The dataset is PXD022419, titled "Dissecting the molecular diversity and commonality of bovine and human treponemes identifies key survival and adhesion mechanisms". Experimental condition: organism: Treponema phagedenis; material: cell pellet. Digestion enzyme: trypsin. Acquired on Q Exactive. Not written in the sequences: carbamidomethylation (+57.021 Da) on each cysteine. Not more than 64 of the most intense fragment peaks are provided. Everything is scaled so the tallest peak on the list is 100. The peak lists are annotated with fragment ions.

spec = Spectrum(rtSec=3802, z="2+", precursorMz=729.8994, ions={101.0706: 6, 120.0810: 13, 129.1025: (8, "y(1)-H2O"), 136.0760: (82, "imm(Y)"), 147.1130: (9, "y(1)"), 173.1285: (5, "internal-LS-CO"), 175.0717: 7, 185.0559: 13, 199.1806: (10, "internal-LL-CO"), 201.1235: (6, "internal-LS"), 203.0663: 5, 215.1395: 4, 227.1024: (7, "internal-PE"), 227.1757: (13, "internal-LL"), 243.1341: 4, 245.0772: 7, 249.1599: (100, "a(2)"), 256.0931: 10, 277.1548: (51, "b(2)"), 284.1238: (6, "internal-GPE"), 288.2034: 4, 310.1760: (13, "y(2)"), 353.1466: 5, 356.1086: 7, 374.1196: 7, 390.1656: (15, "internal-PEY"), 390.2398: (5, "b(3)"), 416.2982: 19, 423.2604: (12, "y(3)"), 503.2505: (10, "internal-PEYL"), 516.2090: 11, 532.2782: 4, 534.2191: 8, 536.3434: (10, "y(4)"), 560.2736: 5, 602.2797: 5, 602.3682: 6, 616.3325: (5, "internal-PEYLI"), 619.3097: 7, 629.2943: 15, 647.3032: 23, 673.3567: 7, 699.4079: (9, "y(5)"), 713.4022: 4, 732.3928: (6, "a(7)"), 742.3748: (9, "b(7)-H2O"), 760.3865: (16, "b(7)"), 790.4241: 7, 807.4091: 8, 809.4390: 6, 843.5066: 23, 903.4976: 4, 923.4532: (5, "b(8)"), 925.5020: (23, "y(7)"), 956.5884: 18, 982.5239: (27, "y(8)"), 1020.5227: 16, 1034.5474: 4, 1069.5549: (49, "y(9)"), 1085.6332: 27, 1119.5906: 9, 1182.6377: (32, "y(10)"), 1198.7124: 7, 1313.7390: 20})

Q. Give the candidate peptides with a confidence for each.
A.
  YLLSGPEYLIYK | 0.99
Looks chimeric with: DSAQDEEVDIELIQADLRK [z=3] - b(2) 203.07, y(3) 416.30, y(7) 843.51, y(8) 956.59, y(9) 1085.63, y(10) 1198.71, y(11) 1313.74